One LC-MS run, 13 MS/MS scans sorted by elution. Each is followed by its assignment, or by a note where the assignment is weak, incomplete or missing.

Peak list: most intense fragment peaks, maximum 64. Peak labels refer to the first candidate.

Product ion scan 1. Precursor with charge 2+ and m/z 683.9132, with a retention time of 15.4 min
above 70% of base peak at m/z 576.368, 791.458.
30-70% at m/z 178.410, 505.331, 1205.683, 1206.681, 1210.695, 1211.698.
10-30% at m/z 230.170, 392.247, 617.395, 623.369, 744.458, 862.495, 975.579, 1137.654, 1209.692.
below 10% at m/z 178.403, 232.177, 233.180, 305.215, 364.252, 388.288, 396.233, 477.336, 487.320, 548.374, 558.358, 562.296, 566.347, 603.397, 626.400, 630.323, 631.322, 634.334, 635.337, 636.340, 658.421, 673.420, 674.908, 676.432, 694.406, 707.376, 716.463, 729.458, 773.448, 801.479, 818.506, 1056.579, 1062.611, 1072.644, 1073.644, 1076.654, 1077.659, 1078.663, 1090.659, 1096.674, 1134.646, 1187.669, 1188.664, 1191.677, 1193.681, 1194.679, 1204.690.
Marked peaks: whole tag (305.22), a1+ (364.25), b1+ (392.25), y5++ (396.23), a2+ (477.34), b2-H2O+ (487.32), b2+ (505.33), a3+ (548.37), b3-H2O+ (558.36), y2+ (566.35), b3+ (576.37), b7++ (617.40), y3+ (623.37), internal-PAGK[+304.2071] (658.42), b4+ (673.42), precursor-H2O++ (674.91), y4+ (694.41), a5+ (716.46), b5+ (744.46), y5-H2O+ (773.45), y5+ (791.46), b6+ (801.48), y6+ (862.50), y7+ (975.58)
ID: [+304.2071]-SLAPAGK[+304.2071]D
Est. probability: 0.99
Modified residues: a TMTpro tag on the N-terminus and a TMTpro tag on K7
Residues the ladder does not order: none

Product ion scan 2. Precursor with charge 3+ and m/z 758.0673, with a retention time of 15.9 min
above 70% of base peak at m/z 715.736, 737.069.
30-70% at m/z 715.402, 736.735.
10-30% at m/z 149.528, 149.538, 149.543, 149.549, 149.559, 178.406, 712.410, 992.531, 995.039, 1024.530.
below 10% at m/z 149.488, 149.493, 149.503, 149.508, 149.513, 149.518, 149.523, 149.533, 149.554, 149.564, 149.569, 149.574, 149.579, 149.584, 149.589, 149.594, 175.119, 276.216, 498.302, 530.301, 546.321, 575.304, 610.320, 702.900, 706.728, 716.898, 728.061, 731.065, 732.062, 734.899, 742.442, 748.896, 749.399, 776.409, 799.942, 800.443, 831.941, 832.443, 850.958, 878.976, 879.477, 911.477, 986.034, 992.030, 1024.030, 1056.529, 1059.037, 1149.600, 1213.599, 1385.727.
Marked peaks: y1+ (175.12), b7++ (530.30), b3-CH4SO+ (546.32), b3+ (610.32), y7-CH4SO+ (712.41), precursor-CH4SO+++ (736.74), precursor-CH4SO+++ M+1 (737.07), b5-CH4SO+ (742.44), b11++ (748.90), b11++ M+1 (749.40), y7+ (776.41), y15-CH4SO++ (799.94), y15-CH4SO++ M+1 (800.44), y15++ (831.94), y15++ M+1 (832.44), y11-CH4SO+ (1149.60), y11+ (1213.60)
ID: [+304.2071]-M[+15.9949]GTPVPRPPQDM[+15.9949]GQIGVR
Est. probability: 0.60

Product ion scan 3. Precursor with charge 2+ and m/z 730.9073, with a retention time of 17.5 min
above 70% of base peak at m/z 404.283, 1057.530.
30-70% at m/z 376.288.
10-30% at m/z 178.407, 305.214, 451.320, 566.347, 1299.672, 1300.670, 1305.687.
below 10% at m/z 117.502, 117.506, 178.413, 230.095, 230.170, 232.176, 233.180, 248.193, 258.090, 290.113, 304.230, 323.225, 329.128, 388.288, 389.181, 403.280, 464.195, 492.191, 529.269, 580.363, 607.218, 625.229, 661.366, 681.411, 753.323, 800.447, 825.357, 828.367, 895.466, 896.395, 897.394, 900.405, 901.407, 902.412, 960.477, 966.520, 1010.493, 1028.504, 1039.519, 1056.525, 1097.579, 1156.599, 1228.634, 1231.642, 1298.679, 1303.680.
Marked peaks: internal-PC[+57.0215]-CO (230.10), internal-PC[+57.0215] (258.09), whole tag (305.21), internal-PC[+57.0215]A (329.13), a1+ (376.29), b1+ (404.28), y1+ (451.32), internal-PC[+57.0215]AY (492.19), y6++ (529.27), y2+ (566.35), internal-PC[+57.0215]AYD (607.22), b3+ (661.37), y4+ (800.45), b5+ (895.47), y5+ (960.48), b6+ (1010.49), y6-H2O+ (1039.52), y6+ (1057.53)
ID: [+304.2071]-VPC[+57.0215]AYDK[+304.2071]
Est. probability: 0.90
Modified residues: a TMTpro tag on the N-terminus, carbamidomethylation on C3 and a TMTpro tag on K7
Residues the ladder does not order: A4-Y5

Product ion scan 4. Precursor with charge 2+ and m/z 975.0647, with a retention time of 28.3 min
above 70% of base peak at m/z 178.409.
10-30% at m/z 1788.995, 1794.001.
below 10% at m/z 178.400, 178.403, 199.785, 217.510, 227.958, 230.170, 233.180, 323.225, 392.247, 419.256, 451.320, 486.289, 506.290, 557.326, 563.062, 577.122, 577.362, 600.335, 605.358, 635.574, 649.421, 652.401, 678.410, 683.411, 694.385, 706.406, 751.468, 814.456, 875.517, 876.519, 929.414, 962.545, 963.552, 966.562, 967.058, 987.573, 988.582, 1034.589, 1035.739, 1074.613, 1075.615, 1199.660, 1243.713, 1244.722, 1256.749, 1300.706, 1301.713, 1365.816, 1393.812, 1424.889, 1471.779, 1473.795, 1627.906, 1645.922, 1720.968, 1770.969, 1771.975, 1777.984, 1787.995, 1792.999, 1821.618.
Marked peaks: b1+ (419.26), y1+ (451.32), b2+ (506.29), a3+ (577.36), b3+ (605.36), y3+ (649.42), a4+ (678.41), b4+ (706.41), y5+ (875.52), y5+ M+1 (876.52), y6+ (962.55), y6+ M+1 (963.55), b7+ (987.57), b8+ (1074.61), b8+ M+1 (1075.62), y9+ (1243.71), b10+ (1300.71), b10+ M+1 (1301.71)
ID: [+304.2071]-NSVTPLASPEPTK[+304.2071]
Est. probability: 0.90
Modified residues: a TMTpro tag on the N-terminus and a TMTpro tag on K13
Residues the ladder does not order: P5-A7, P9-E10, P11-T12

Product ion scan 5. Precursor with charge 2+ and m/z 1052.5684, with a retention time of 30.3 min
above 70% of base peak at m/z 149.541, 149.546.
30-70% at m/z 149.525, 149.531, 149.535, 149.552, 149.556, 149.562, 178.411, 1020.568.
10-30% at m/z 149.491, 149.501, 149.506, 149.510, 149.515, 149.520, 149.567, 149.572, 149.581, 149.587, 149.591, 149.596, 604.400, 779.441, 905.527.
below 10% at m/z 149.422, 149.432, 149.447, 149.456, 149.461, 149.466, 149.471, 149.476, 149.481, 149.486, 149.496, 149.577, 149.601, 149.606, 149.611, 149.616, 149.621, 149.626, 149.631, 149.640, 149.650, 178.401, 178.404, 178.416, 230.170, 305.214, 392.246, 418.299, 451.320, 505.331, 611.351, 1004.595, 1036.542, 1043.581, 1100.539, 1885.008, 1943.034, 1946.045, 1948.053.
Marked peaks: whole tag (305.21), b1+ (392.25), y1+ (451.32), b2+ (505.33), b3+ (604.40), y2+ (611.35), y4+ (779.44), b6+ (905.53), b7+ (1004.60), precursor-CH4SO++ (1020.57), y7-CH4SO+ (1036.54), y7+ (1100.54)
ID: [+304.2071]-SIVTAEVSSM[+15.9949]PAC[+57.0215]K[+304.2071]
Est. probability: 0.90
Modified residues: a TMTpro tag on the N-terminus, oxidation on M10, carbamidomethylation on C13 and a TMTpro tag on K14
Residues the ladder does not order: T4-E6, S8-M10, P11-A12

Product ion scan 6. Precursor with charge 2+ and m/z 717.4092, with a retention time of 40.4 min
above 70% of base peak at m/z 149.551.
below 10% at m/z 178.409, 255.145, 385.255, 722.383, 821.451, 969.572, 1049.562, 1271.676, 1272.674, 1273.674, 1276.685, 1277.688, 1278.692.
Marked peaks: y2-NH3+ (255.15), y3+ (385.26), b4+ (722.38), b5+ (821.45), y9+ (969.57), b7+ (1049.56)
ID: [+304.2071]-C[+57.0215]SVAVVELPR
Est. probability: 0.90
Modified residues: a TMTpro tag on the N-terminus and carbamidomethylation on C1
Residues the ladder does not order: S2-A4, V6-E7, L8-R10

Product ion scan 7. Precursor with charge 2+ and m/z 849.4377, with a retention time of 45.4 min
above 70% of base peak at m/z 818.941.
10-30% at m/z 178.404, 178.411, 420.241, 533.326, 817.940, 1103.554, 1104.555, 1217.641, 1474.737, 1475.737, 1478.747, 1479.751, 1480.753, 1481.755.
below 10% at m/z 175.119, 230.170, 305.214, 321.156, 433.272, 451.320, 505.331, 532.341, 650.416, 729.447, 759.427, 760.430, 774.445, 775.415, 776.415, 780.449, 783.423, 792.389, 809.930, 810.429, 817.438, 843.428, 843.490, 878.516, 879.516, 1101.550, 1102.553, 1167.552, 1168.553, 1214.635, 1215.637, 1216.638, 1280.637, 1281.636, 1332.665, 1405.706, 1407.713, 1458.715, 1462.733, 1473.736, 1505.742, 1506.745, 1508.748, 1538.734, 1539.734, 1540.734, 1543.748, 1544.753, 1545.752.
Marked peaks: y1+ (175.12), whole tag (305.21), y2-NH3+ (321.16), b1+ (420.24), a2+ (505.33), b2+ (533.33), b4+ (729.45), precursor-CH4SO++ (817.44), b5+ (843.49), y9-CH4SO+ (1101.55), y10-CH4SO+ (1214.64), b10-H2O+ (1505.74), b10-H2O+ M+1 (1506.75)
ID: [+304.2071]-DIPVNPM[+15.9949]C[+57.0215]IYR
Est. probability: 0.90
Modified residues: a TMTpro tag on the N-terminus, oxidation on M7 and carbamidomethylation on C8
Residues the ladder does not order: P3-V4, P6-Y10

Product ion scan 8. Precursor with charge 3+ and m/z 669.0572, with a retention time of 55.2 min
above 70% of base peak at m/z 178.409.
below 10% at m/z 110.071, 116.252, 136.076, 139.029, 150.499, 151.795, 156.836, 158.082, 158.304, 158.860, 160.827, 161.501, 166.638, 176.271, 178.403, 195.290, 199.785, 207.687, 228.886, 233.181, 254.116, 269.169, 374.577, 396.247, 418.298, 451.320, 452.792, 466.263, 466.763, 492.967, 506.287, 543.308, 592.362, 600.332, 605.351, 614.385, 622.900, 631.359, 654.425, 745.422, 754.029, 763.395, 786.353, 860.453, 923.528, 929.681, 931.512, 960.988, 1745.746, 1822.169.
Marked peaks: imm H (110.07), imm Y (136.08), b4++ (396.25), b1+ (418.30), y1+ (451.32), b5++ (452.79), y2+ (614.39), b3+ (654.43), y3+ (745.42), y4+ (860.45)
ID: [+304.2071]-LVHHILQDMYK[+304.2071]
Est. probability: 0.90
Modified residues: a TMTpro tag on the N-terminus and a TMTpro tag on K11
Residues the ladder does not order: V2-H3, L6-Q7

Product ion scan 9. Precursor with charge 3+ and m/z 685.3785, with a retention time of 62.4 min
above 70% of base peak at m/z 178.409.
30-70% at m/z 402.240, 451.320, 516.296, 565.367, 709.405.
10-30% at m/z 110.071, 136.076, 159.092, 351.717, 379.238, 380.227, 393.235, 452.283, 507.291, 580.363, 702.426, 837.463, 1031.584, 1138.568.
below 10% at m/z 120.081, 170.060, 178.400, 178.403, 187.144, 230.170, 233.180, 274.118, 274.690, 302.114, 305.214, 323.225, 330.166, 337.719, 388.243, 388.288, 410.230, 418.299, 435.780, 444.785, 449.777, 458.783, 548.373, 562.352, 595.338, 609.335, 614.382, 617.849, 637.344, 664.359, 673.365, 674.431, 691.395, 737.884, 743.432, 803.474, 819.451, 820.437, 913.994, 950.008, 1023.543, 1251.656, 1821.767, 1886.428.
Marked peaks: imm H (110.07), imm F (120.08), imm W (159.09), internal-DW-CO (274.12), internal-DW (302.11), whole tag (305.21), internal-TLD (330.17), b3++ (351.72), b4-H2O++ (393.24), b4++ (402.24), y4-H2O++ (410.23), b5-H2O++ (449.78), y1+ (451.32), b1+ (452.28), b5++ (458.78), b6-H2O++ (507.29), b6++ (516.30), y2-H2O+ (562.35), b2+ (565.37), y2+ (580.36), b7++ (609.34), b8-H2O++ (664.36), b8++ (673.37), a3+ (674.43), y3-H2O+ (691.40), b3+ (702.43), y3+ (709.41), b9++ (737.88), b4+ (803.47), y4-H2O+ (819.45), y4-NH3+ (820.44), y4+ (837.46), y5+ (1023.54), b6+ (1031.58), y6+ (1138.57), y7+ (1251.66)
ID: [+304.2071]-FLHTLDWQEEK[+304.2071]
Est. probability: 0.99
Modified residues: a TMTpro tag on the N-terminus and a TMTpro tag on K11
Residues the ladder does not order: none

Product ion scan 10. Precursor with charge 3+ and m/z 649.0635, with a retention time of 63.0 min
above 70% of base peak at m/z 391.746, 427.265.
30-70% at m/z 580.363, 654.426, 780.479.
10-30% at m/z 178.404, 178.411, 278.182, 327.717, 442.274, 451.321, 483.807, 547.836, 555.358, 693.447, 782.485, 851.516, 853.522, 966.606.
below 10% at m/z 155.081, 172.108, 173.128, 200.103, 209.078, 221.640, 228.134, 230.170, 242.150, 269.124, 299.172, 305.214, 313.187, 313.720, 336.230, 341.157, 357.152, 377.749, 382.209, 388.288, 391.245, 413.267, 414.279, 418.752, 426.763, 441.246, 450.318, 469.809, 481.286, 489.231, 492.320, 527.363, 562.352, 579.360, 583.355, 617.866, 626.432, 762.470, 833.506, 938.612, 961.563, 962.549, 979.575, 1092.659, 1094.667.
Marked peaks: internal-QA-CO (172.11), internal-QA (200.10), b1++ (221.64), internal-VQ (228.13), internal-LQ (242.15), b2++ (278.18), internal-VQA (299.17), whole tag (305.21), internal-QAL (313.19), b3++ (327.72), b4++ (391.75), a1+ (414.28), b5-NH3++ (418.75), b5++ (427.27), internal-QALQ (441.25), b1+ (442.27), y1+ (451.32), y6-H2O++ (481.29), b6++ (483.81), a2+ (527.36), b7++ (547.84), b2+ (555.36), y2-H2O+ (562.35), y2+ (580.36), b8++ (583.36), b9-H2O++ (617.87), a3+ (626.43), b3+ (654.43), y3+ (693.45), y4-H2O+ (762.47), y4+ (780.48), b4+ (782.49), y5-H2O+ (833.51), y5+ (851.52), b5+ (853.52), a6+ (938.61), y6-H2O+ (961.56), y6-NH3+ (962.55), b6+ (966.61), y6+ (979.58), y7+ (1092.66), b7+ (1094.67)
ID: [+304.2071]-HLVQALQASLEK[+304.2071]
Est. probability: 0.99
Modified residues: a TMTpro tag on the N-terminus and a TMTpro tag on K12
Residues the ladder does not order: none

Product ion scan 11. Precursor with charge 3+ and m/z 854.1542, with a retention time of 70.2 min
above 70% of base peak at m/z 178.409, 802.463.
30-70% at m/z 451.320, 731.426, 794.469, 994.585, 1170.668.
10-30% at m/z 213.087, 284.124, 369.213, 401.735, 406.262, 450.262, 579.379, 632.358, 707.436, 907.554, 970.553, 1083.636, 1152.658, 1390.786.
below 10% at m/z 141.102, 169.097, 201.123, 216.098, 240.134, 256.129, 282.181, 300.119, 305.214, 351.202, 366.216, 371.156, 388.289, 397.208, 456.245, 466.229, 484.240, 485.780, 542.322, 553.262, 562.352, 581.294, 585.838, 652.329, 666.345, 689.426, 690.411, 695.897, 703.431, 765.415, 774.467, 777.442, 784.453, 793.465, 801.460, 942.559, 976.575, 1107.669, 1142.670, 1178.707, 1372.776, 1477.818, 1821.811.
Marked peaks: internal-AP-CO (141.10), internal-AP (169.10), internal-LS (201.12), internal-PD (213.09), internal-SQ (216.10), internal-APA (240.13), internal-PAL (282.18), internal-PDA (284.12), internal-SPD (300.12), whole tag (305.21), internal-PALS (369.21), internal-SPDA (371.16), internal-PEVA (397.21), b1+ (406.26), y1+ (451.32), internal-PDALS (484.24), y2-NH3+ (562.35), y2+ (579.38), internal-PALSPD (581.29), b3+ (632.36), y3-H2O+ (689.43), y3-NH3+ (690.41), y10++ (695.90), a4+ (703.43), y3+ (707.44), b4+ (731.43), a5+ (774.47), y4-NH3+ (777.44), b5-H2O+ (784.45), y4+ (794.47), b5+ (802.46), y5+ (907.55), a7+ (942.56), b7+ (970.55), y6-H2O+ (976.58), y6+ (994.59), b8+ (1083.64), y7+ (1107.67), a9+ (1142.67), b9-H2O+ (1152.66), b9+ (1170.67), y8+ (1178.71), y10-H2O+ (1372.78), y10+ (1390.79), y11+ (1477.82)
ID: [+304.2071]-TPEVAPALSPDALSISQQK[+304.2071]
Est. probability: 0.99
Modified residues: a TMTpro tag on the N-terminus and a TMTpro tag on K19
Residues the ladder does not order: P2-E3, P6-A7, P10-D11

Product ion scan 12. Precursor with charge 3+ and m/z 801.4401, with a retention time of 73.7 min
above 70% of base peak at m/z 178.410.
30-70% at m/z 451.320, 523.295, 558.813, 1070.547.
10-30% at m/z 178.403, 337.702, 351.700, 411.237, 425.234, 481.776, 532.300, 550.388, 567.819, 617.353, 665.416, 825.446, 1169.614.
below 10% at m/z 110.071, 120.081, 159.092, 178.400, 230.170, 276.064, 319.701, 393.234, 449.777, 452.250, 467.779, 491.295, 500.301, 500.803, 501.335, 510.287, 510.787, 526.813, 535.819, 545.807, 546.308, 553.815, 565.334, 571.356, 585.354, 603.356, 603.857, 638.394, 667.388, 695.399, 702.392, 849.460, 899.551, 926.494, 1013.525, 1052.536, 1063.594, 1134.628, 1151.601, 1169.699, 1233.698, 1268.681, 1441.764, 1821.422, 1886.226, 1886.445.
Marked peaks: imm H (110.07), imm F (120.08), internal-C[+57.0215]D (276.06), b3++ (351.70), b4++ (425.23), y1+ (451.32), b1+ (452.25), b5++ (481.78), b2-CH4SO+ (501.34), b6-H2O++ (523.30), b6++ (532.30), y2+ (550.39), b7-H2O++ (558.81), b2+ (565.33), b7++ (567.82), b8++ (617.35), b3-CH4SO+ (638.39), y3+ (665.42), b10++ (695.40), b3+ (702.39), y4+ (825.45), b4+ (849.46), y5+ (926.49), y6+ (1013.53), y7-H2O+ (1052.54), b6+ (1063.59), y7+ (1070.55), b7+ (1134.63), y8-H2O+ (1151.60), y8+ (1169.61), b8-CH4SO+ (1169.70), b8+ (1233.70), y9+ (1268.68)
ID: [+304.2071]-M[+15.9949]LHFLTAVVGSTC[+57.0215]DVK[+304.2071]
Est. probability: 0.99
Modified residues: a TMTpro tag on the N-terminus, oxidation on M1, carbamidomethylation on C13 and a TMTpro tag on K16
Residues the ladder does not order: none

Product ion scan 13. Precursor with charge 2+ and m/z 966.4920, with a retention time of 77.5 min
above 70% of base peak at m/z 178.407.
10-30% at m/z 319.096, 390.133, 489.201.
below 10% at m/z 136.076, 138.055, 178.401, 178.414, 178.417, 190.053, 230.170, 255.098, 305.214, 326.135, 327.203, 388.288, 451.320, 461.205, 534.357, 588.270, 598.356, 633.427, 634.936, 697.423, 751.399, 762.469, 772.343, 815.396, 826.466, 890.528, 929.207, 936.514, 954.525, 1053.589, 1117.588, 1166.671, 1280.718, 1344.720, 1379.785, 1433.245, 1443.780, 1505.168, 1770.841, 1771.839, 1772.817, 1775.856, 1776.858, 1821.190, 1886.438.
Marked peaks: imm Y (136.08), b1+ (190.05), b2-CH4SO+ (255.10), whole tag (305.21), b2+ (319.10), b3-CH4SO+ (326.14), internal-VNL (327.20), b3+ (390.13), y1+ (451.32), a4+ (461.21), b4+ (489.20), y2-CH4SO+ (534.36), b5+ (588.27), y2+ (598.36), y3-CH4SO+ (633.43), y3+ (697.42), b7-CH4SO+ (751.40), y4-CH4SO+ (762.47), b7+ (815.40), y4+ (826.47), y5-CH4SO+ (890.53), y5-H2O+ (936.51), y5+ (954.53), y6-CH4SO+ (1053.59), y6+ (1117.59), y7-CH4SO+ (1166.67), y8-CH4SO+ (1280.72), y8+ (1344.72), y9-CH4SO+ (1379.79), y9+ (1443.78)
ID: [+42.0106]-M[+15.9949]EAVVNLYQEVM[+15.9949]K[+304.2071]
Est. probability: 0.99
Modified residues: acetylation on the N-terminus, oxidation on M1, oxidation on M12 and a TMTpro tag on K13
Residues the ladder does not order: N6-L7

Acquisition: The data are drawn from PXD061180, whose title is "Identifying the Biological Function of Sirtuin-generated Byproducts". The sample was sourced from Homo sapiens. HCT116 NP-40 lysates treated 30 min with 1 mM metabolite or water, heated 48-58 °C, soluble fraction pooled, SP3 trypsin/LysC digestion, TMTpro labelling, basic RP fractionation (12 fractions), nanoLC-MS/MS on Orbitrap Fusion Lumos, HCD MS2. Experimental condition: strain: HCT116; material: cell lysate; extract: soluble fraction after 48-58 °C heat gradient; multiplexed treatments: water control, O-acetyl-ADP-ribose, ADP-ribose, nicotinamide, NAD, AMP (1 mM each). Protease: trypsin. The fragmentation method was HCD, and the measurements were made on Orbitrap Fusion Lumos.